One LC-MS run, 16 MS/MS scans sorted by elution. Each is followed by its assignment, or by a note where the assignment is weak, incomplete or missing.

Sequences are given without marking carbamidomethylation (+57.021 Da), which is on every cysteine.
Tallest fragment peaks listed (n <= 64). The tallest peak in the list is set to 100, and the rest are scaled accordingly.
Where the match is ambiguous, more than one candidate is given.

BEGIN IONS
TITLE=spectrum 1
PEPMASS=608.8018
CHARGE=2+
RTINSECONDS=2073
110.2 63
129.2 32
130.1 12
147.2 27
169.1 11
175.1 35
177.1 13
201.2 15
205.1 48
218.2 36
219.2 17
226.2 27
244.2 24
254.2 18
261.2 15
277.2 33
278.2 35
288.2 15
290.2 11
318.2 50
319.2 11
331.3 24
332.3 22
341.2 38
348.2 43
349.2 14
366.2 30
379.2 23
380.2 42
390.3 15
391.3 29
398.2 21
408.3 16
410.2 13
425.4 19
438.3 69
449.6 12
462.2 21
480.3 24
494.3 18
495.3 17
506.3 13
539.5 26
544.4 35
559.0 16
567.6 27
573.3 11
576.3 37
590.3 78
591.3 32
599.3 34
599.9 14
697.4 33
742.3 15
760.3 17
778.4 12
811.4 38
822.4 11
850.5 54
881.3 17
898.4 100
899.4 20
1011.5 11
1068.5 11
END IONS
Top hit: M(ox)GLSNSANHLR selected as M+1 [0.99]
Modifications: oxidation on M1 | Intensity explained: 29%
Peaks accounted for: 110.2: immonium H, 175.1: y1, 177.1: a2, 205.1: b2, 288.2: y2, 290.2: a3, 318.2: b3, 506.3: y9^2, 599.3: parent-H2O^2, 697.4: y6, 811.4: y7, 898.4: y8, 899.4: y8 isotope, 1011.5: y9, 1068.5: y10

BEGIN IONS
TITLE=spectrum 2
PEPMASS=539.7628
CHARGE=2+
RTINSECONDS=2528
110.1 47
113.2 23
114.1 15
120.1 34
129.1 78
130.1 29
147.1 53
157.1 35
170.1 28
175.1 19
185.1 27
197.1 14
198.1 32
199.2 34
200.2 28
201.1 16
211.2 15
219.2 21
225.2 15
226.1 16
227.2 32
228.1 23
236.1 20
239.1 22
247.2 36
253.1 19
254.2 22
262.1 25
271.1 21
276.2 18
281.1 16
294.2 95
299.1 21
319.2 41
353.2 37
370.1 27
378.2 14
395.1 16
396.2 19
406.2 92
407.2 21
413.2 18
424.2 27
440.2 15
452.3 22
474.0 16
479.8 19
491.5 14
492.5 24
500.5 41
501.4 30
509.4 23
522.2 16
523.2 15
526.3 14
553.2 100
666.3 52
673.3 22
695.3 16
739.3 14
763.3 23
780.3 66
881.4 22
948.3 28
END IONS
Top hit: (+26)-NGTNLFSGDK [0.85]
Modifications: an acetaldehyde adduct on the N-terminus | Intensity explained: 43%
Peaks accounted for: 120.1: immonium F, 129.1: y1-H2O, 147.1: y1, 170.1: a2, 198.1: b2, 262.1: y2, 271.1: a3, 281.1: b3-H2O, 299.1: b3, 319.2: y3, 395.1: b4-H2O, 396.2: b4-NH3, 406.2: y4, 407.2: y4 isotope, 413.2: b4, 526.3: b5, 553.2: y5, 666.3: y6, 673.3: b6, 780.3: y7, 881.4: y8

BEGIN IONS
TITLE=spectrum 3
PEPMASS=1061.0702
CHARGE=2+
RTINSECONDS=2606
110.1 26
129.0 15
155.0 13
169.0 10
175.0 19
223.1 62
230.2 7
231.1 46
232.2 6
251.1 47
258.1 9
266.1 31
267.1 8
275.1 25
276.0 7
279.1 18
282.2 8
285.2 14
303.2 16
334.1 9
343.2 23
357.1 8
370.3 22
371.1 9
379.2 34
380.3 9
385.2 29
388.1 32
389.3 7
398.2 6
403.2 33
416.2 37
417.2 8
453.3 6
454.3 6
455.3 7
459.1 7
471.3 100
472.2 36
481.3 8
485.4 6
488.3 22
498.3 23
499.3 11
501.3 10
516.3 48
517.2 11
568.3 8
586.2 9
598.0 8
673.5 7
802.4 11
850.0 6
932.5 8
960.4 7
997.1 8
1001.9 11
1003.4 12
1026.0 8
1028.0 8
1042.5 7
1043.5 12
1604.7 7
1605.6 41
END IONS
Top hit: KHHIPAIFSESTVSDKPAR selected as M+1 [0.99]
Modifications: none | Intensity explained: 40%
Peaks accounted for: 110.1: immonium H, 175.0: y1, 266.1: b2, 343.2: y3, 385.2: b3-H2O, 403.2: b3, 453.3: y4-H2O, 454.3: y4-NH3, 471.3: y4, 472.2: y4 isotope, 488.3: a4, 498.3: b4-H2O, 516.3: b4, 517.2: b4 isotope, 568.3: y5-H2O, 586.2: y5, 673.5: y6, 960.4: y9, 1604.7: y15

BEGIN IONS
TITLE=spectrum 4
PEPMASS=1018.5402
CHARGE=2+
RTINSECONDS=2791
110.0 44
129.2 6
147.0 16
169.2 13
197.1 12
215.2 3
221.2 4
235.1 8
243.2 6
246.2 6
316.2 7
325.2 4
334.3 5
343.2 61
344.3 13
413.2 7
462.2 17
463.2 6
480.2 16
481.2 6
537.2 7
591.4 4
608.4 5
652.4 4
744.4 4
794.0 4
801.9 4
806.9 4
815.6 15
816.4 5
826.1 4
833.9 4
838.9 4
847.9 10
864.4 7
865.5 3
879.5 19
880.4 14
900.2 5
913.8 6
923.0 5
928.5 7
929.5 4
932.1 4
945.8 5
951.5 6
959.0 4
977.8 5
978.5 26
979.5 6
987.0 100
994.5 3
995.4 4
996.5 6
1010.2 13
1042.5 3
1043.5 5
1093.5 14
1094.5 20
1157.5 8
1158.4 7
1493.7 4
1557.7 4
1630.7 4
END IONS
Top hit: RNM(ox)INVALNN(deam)GTLQHPVK [0.98]
Modifications: oxidation on M3 and deamidation on N10 | Intensity explained: 38%
Peaks accounted for: 110.0: immonium H, 147.0: y1, 243.2: a2, 246.2: y2, 325.2: y3-H2O, 343.2: y3, 462.2: y4-H2O, 480.2: y4, 481.2: y4 isotope, 608.4: y5, 744.4: b6, 815.6: b7, 816.4: b7 isotope, 879.5: y8, 928.5: b8, 929.5: b8 isotope, 994.5: y9, 1042.5: b9, 1157.5: b10

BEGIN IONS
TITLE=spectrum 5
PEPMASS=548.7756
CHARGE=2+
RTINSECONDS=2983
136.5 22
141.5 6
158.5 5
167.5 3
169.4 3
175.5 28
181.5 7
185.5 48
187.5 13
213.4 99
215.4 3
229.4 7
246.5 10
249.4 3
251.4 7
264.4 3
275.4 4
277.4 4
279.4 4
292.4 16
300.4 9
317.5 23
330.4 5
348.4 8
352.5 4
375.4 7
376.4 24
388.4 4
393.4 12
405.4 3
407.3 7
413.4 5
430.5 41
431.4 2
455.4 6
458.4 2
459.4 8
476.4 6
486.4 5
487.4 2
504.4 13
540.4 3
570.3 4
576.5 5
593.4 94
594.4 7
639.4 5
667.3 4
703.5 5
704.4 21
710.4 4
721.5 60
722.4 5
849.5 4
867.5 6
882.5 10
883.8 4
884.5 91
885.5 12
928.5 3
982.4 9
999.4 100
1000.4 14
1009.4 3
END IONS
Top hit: PDYQYLAAR [0.99]
Modifications: none | Intensity explained: 78%
Peaks accounted for: 136.5: immonium Y, 175.5: y1, 185.5: a2, 213.4: b2, 246.5: y2, 300.4: y3-NH3, 317.5: y3, 348.4: a3, 376.4: b3, 413.4: y4-NH3, 430.5: y4, 431.4: y4 isotope, 476.4: a4, 486.4: b4-H2O, 504.4: b4, 576.5: y5-NH3, 593.4: y5, 594.4: y5 isotope, 667.3: b5, 704.4: y6-NH3, 721.5: y6, 722.4: y6 isotope, 884.5: y7, 885.5: y7 isotope, 999.4: y8, 1000.4: y8 isotope

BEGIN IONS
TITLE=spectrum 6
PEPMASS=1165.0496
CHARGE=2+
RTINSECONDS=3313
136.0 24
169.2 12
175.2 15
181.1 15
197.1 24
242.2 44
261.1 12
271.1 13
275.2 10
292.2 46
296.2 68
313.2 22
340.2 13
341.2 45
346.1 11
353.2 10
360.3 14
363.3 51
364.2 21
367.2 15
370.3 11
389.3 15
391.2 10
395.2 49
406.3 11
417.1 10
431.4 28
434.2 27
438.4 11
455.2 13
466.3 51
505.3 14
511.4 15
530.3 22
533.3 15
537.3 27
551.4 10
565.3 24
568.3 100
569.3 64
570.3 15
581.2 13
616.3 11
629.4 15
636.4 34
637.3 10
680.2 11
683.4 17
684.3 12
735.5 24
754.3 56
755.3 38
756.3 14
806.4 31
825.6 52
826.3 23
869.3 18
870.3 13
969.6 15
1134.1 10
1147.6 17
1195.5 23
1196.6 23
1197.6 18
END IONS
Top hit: YQAAVM(ox)PLEDGAVVDAN(deam)GHAQR [0.95]
Modifications: oxidation on M6 and deamidation on N17 | Intensity explained: 34% | From protein: Uncharacterized protein (SPN3US_0022, G5DEB5)
Peaks accounted for: 175.2: y1, 275.2: b2-NH3, 292.2: b2, 346.1: b3-NH3, 363.3: b3, 406.3: a4, 417.1: b4-NH3, 434.2: b4, 505.3: a5, 511.4: y4, 533.3: b5, 568.3: y5, 680.2: b6, 683.4: y6, 754.3: y7, 825.6: y16^2, 869.3: y8, 870.3: y8 isotope, 1195.5: y12

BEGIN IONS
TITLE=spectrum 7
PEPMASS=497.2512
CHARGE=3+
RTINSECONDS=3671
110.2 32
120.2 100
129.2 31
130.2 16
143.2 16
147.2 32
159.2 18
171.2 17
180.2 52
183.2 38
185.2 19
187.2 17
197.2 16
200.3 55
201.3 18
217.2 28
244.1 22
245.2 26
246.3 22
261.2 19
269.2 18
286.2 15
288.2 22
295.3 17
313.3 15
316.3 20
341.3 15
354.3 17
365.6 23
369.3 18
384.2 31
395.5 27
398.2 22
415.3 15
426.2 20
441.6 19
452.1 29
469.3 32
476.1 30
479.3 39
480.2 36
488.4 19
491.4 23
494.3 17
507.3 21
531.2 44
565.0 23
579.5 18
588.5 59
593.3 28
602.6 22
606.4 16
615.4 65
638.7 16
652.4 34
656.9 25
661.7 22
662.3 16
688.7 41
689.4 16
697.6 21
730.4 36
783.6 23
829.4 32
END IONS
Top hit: IM(ox)TDAIVHVW(diox)EK [0.90]
Modifications: oxidation on M2 and dioxidation on W10 | Intensity explained: 22%
Peaks accounted for: 110.2: immonium H, 147.2: y1, 261.2: b2, 415.3: y6^2, 491.4: parent-H2O^3, 494.3: y3, 507.3: y8^2, 565.0: y9^2, 593.3: y4, 615.4: y10^2, 688.7: y11^2, 730.4: y5, 829.4: y6

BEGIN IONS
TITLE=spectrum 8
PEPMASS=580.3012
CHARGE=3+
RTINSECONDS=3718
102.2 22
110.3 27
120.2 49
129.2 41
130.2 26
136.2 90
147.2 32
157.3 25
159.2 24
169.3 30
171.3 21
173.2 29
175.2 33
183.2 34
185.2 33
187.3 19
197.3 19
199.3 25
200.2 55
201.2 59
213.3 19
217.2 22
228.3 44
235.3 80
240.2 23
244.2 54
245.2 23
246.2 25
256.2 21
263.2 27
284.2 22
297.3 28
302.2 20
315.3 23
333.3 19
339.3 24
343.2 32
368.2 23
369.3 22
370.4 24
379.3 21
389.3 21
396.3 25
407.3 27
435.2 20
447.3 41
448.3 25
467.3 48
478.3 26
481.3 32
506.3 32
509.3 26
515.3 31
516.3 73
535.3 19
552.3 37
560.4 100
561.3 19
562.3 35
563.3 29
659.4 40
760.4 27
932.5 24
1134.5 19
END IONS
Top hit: VYSGVVN(deam)SGDTVLNSVK [0.95]
Modifications: deamidation on N7 | Intensity explained: 37%
Peaks accounted for: 136.2: immonium Y, 147.2: y1, 228.3: y2-H2O, 235.3: a2, 246.2: y2, 263.2: b2, 315.3: y3-H2O, 333.3: y3, 379.3: a4, 389.3: b4-H2O, 407.3: b4, 447.3: y4, 478.3: a5, 481.3: b10-H2O^2, 506.3: b5, 560.4: y5, 561.3: y5 isotope, 659.4: y6, 760.4: y7, 932.5: y9, 1134.5: y11

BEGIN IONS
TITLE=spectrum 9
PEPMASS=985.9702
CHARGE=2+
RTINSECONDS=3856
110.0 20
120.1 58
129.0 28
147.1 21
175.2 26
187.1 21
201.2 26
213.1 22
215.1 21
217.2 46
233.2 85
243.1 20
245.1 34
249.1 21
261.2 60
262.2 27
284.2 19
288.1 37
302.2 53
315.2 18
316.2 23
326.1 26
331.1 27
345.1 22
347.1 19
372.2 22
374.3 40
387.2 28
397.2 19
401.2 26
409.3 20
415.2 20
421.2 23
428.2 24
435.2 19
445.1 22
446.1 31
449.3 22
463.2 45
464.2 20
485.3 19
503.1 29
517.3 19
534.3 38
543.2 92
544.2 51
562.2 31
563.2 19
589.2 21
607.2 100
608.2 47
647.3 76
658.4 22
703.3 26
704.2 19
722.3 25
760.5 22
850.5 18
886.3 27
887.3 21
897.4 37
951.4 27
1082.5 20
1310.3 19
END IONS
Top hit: FLSDVVCADLKDPTM(ox)DK selected as M+1 [0.99]
Modifications: oxidation on M15 | Intensity explained: 32% | From protein: Uncharacterized protein (SPN3US_0032, G5DEC5)
Peaks accounted for: 129.0: y1-H2O, 147.1: y1, 233.2: a2, 243.1: b2-H2O, 245.1: y2-NH3, 261.2: b2, 409.3: y3, 435.2: a4, 445.1: b4-H2O, 463.2: b4, 534.3: a5, 562.2: b5, 589.2: y5-H2O, 607.2: y5, 608.2: y5 isotope, 722.3: y6, 850.5: y7

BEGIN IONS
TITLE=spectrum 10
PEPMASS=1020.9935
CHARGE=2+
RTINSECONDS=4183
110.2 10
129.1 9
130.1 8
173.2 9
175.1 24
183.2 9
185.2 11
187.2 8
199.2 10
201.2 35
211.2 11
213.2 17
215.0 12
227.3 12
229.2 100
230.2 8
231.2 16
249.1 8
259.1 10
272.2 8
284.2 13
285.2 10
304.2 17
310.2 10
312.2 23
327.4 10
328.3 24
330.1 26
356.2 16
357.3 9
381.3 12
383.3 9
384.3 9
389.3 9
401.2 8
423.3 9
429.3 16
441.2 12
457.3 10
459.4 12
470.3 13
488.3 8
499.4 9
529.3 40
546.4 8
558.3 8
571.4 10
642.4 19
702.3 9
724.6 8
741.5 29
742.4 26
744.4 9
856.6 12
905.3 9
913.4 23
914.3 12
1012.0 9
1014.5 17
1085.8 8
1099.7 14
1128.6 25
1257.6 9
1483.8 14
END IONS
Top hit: VEVETPEENTGDVIGDLS(-h2o)R [0.75] or VEVETPEENTGDVIGD(-h2o)LSR [0.10]
Positional isomers that this scan does not fully resolve.
Peaks accounted for for the first candidate: 175.1: y1, 201.2: a2, 211.2: b2-H2O, 229.2: b2, 310.2: b3-H2O, 328.3: b3, 357.3: y3, 429.3: a4, 457.3: b4, 529.3: y5, 558.3: b5, 642.4: y6, 724.6: y7-NH3, 741.5: y7, 856.6: y8, 913.4: b8 or y9, 1012.0: parent-H2O^2, 1014.5: y10, 1128.6: y11 or b10, 1257.6: y12, 1483.8: y14

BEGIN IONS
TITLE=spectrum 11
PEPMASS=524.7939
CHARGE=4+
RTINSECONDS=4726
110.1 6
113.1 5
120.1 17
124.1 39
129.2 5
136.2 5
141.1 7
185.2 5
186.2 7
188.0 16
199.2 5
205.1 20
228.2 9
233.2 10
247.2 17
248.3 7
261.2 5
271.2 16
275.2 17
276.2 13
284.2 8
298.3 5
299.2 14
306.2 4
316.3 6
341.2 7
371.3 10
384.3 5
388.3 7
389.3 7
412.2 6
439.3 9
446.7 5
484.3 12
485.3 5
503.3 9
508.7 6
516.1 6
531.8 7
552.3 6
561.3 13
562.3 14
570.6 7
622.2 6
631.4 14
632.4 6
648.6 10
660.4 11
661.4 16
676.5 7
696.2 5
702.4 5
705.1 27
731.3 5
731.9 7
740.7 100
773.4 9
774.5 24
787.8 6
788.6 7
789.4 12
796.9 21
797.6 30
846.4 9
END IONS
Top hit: GM(ox)AGGLIAIRPPVGSAFLSHK selected as M+1 [0.99]
Modifications: oxidation on M2 | Intensity explained: 40%
Peaks accounted for: 110.1: immonium H, 120.1: immonium F, 186.2: y3^2, 205.1: b2, 284.2: y2, 371.3: y3, 484.3: y4, 503.3: b6, 570.6: y11^2, 631.4: y5, 632.4: y5 isotope, 648.6: y12^2, 702.4: y6, 705.1: y13^2, 740.7: y14^2, 789.4: y7, 796.9: y15^2, 846.4: y8

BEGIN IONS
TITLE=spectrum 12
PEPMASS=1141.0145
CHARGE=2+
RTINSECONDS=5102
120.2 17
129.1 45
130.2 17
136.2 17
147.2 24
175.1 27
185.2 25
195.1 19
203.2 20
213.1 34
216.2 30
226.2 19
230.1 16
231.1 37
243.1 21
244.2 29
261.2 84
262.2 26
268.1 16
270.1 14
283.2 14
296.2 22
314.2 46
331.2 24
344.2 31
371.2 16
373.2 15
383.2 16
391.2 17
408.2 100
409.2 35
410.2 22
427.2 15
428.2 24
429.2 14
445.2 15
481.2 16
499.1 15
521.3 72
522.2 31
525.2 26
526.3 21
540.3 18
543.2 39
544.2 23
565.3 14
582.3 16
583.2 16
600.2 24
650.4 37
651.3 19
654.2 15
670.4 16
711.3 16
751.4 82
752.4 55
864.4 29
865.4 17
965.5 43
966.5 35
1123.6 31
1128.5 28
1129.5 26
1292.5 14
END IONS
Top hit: ETTNN(deam)GQEDYYTITELFNK [0.75] or ETTNNGQ(deam)EDYYTITELFNK [0.05] or ETTN(deam)NGQEDYYTITELFNK [0.05]
Positional isomers that this scan does not fully resolve.
From protein: Uncharacterized protein (SPN3US_0022, G5DEB5)
Peaks accounted for for the first candidate: 120.2: immonium F, 129.1: y1-H2O, 136.2: immonium Y, 147.2: y1, 203.2: a2, 213.1: b2-H2O, 231.1: b2, 243.1: y2-H2O, 244.2: y2-NH3, 261.2: y2, 314.2: b3-H2O, 391.2: y3-NH3, 408.2: y3, 409.2: y3 isotope, 428.2: b4-H2O, 521.3: y4, 522.2: y4 isotope, 543.2: b5-H2O, 600.2: b6-H2O, 650.4: y5, 651.3: y5 isotope, 751.4: y6, 864.4: y7, 865.4: y7 isotope, 965.5: y8, 1128.5: y9

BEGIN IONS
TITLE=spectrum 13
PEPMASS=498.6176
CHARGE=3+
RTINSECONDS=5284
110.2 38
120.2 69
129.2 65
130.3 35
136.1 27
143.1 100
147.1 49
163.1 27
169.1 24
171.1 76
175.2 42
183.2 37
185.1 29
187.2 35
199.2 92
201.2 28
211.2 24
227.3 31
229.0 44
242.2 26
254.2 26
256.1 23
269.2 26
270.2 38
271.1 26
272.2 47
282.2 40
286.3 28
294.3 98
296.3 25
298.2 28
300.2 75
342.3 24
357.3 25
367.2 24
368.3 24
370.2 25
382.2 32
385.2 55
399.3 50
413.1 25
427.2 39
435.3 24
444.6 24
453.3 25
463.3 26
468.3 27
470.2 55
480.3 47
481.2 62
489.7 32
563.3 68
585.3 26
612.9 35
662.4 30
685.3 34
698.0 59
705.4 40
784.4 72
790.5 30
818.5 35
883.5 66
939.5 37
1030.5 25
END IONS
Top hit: none found

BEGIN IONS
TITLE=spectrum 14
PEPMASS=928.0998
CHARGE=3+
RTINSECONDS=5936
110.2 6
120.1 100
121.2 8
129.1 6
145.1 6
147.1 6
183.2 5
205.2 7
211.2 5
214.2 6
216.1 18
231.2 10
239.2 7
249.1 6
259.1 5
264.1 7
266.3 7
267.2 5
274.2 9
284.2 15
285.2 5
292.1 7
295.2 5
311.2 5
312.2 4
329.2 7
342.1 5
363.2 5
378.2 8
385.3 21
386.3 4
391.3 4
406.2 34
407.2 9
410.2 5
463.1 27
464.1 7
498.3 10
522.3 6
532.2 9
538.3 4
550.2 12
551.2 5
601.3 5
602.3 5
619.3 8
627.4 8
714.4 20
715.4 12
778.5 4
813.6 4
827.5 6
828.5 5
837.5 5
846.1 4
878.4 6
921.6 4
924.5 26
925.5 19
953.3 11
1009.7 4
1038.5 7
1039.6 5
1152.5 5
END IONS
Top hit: (pyro)-EFFGSSQLSQFM(ox)DQNNPLSEITHK [0.70]
Peaks accounted for: 110.2: immonium H, 120.1: immonium F, 129.1: y1-H2O, 147.1: y1, 231.2: a2, 259.1: b2, 284.2: y2, 378.2: a3, 385.3: y3, 386.3: y3 isotope, 406.2: b3, 407.2: b3 isotope, 463.1: b4 or y8^2, 498.3: y4, 532.2: b5-H2O, 550.2: b5, 551.2: b5 isotope, 619.3: b6-H2O, 627.4: y5, 714.4: y6, 715.4: y6 isotope, 827.5: y7, 878.4: b8, 924.5: y8, 925.5: y8 isotope, 953.3: y16^2, 1009.7: y17^2, 1038.5: y9, 1039.6: y9 isotope, 1152.5: y10

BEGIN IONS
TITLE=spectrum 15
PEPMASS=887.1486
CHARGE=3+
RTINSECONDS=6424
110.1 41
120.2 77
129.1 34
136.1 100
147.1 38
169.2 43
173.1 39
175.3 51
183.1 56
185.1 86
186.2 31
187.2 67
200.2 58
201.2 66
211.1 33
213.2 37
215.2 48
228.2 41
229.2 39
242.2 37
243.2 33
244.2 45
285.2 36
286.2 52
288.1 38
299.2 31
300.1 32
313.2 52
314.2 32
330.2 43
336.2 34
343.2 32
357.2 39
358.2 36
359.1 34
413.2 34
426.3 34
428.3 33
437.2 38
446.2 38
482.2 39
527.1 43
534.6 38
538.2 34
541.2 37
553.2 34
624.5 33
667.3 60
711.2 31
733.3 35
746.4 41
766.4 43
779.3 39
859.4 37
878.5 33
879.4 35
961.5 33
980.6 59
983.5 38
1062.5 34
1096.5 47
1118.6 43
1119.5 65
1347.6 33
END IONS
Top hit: VAEALRDDLLAANLNVTLVNAGDYK selected as M+1 [0.98]
Modifications: none | Intensity explained: 24%
Peaks accounted for: 129.1: y1-H2O, 136.1: immonium Y, 147.1: y1, 300.1: b3, 482.2: y4, 553.2: y5, 667.3: y6, 711.2: y13^2, 733.3: b14^2, 746.4: y14^2, 766.4: y7, 879.4: y8, 980.6: y9, 983.5: b9, 1096.5: b10

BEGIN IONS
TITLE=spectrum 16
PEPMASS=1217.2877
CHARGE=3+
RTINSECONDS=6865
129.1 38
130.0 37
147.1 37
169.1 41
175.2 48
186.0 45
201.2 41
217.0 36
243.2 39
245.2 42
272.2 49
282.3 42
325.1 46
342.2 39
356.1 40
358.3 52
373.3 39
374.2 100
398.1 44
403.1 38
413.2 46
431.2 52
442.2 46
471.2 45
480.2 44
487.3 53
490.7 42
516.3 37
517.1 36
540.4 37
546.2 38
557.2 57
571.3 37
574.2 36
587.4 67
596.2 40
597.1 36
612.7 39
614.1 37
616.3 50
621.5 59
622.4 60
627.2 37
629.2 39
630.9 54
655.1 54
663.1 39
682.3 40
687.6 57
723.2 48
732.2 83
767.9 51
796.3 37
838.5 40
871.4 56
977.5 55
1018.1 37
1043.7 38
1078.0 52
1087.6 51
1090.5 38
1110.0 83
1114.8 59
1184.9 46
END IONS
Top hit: RPEMTYAQLTSLAAFAPALEDEQAAEQVEIQVK selected as M+2 [0.90]
Modifications: none | Intensity explained: 14%
Peaks accounted for: 129.1: a1 or y1-H2O, 147.1: y1, 374.2: y3, 487.3: y4, 616.3: y5, 977.5: b8, 1043.7: y9, 1090.5: b9

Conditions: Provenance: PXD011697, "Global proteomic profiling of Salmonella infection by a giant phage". The analysed material came from Salmonella phage SPN3US. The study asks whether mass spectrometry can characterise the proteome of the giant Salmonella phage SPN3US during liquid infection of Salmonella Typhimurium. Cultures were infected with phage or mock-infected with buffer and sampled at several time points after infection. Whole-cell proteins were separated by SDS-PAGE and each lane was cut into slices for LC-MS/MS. Sample details: material: cells; medium: M9CA medium with glucose. The peptides result from digestion with trypsin. The instrument in this experiment was Orbitrap Fusion Lumos. Fragments were measured at unit resolution, so match them within 0.5 m/z.